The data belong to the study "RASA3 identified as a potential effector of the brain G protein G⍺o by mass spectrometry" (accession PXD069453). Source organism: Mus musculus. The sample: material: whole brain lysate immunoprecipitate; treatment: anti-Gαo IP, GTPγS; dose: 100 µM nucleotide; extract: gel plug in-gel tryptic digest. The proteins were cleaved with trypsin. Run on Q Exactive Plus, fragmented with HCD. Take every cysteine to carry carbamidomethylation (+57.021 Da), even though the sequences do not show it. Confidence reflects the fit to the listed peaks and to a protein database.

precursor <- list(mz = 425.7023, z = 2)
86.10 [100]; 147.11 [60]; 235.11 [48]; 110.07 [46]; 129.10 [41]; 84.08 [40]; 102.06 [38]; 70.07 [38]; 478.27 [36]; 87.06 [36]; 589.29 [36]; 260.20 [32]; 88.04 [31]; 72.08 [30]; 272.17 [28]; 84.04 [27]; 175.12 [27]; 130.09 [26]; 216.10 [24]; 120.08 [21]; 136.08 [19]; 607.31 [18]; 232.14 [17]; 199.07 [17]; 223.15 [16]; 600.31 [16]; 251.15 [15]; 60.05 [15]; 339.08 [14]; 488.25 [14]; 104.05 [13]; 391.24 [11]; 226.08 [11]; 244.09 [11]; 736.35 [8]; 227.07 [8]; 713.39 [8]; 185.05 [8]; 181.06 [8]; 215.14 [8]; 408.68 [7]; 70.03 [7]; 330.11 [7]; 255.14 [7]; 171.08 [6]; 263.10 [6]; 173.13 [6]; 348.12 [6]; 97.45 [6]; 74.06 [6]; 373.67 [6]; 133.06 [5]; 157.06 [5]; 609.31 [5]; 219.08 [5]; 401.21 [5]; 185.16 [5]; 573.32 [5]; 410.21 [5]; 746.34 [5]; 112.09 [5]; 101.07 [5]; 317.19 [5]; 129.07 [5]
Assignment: NEESMLK
Certainty: near certain
Modified residues: none | Molecular formula: C34H59N9O14S | Monoisotopic mass: 849.3902 Da | Explained intensity: 52% | Bond coverage: 6 of 6 | Protein match: G protein-regulated inducer of neurite outgrowth 1 (Gprin1, Q3UNH4) | Measured neutral mass: 849.390 Da
Assigned peaks:
86.10 [100] = Imm-L/I; 147.11 [60] = y1; 235.11 [48] = n/a; 110.07 [46] = n/a; 129.10 [41] = y1-H2O; 84.08 [40] = Imm-K-NH3; 102.06 [38] = Imm-E; 70.07 [38] = n/a; 478.27 [36] = y4; 87.06 [36] = a1; 589.29 [36] = y5-H2O; 260.20 [32] = y2; 88.04 [31] = n/a; 72.08 [30] = n/a; 272.17 [28] = n/a; 84.04 [27] = Imm-E-H2O; 175.12 [27] = n/a; 130.09 [26] = y1-NH3; 216.10 [24] = a2; 120.08 [21] = n/a; 136.08 [19] = n/a; 607.31 [18] = y5; 232.14 [17] = n/a; 199.07 [17] = n/a; 223.15 [16] = n/a; 600.31 [16] = n/a; 251.15 [15] = n/a; 60.05 [15] = Imm-S; 339.08 [14] = n/a; 488.25 [14] = n/a; 104.05 [13] = Imm-M; 391.24 [11] = y3; 226.08 [11] = b2-H2O; 244.09 [11] = b2; 736.35 [8] = y6; 227.07 [8] = b2-NH3; 713.39 [8] = n/a; 185.05 [8] = n/a; 181.06 [8] = n/a; 215.14 [8] = n/a; 408.68 [7] = n/a; 70.03 [7] = n/a; 330.11 [7] = internal ESM-H2O; 255.14 [7] = n/a; 171.08 [6] = n/a; 263.10 [6] = n/a; 173.13 [6] = n/a; 348.12 [6] = internal ESM; 97.45 [6] = n/a; 74.06 [6] = n/a; 373.67 [6] = n/a; 133.06 [5] = n/a; 157.06 [5] = n/a; 609.31 [5] = n/a; 219.08 [5] = n/a; 401.21 [5] = n/a; 185.16 [5] = n/a; 573.32 [5] = n/a; 410.21 [5] = n/a; 746.34 [5] = n/a; 112.09 [5] = n/a; 101.07 [5] = n/a; 317.19 [5] = n/a; 129.07 [5] = n/a